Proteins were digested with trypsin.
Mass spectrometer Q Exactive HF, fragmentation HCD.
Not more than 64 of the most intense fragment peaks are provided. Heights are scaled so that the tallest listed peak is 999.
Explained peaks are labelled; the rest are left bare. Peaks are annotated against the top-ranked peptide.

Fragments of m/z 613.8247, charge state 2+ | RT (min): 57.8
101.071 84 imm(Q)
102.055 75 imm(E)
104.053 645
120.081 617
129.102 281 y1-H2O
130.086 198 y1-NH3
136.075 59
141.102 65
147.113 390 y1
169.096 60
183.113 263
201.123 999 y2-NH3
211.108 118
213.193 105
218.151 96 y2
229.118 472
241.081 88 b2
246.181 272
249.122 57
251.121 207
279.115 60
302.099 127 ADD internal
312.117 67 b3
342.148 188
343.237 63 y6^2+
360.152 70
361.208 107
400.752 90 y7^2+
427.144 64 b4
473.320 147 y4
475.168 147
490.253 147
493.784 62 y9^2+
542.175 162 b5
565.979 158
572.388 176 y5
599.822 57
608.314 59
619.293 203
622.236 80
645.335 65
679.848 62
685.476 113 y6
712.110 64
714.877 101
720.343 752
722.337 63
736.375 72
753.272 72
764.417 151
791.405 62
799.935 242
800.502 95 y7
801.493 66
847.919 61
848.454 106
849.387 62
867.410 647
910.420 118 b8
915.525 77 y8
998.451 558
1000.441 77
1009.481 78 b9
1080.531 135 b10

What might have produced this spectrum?
[-17.0265]-QEADDIVRVAK
Est. probability: 99%
Apparently also in the isolation window: EVMFTEEDVK [z=2] - b2 229.118, y2 246.181, y3 361.208, y4 490.253, y5 619.293, y6 720.343, y7 867.410, y8 998.451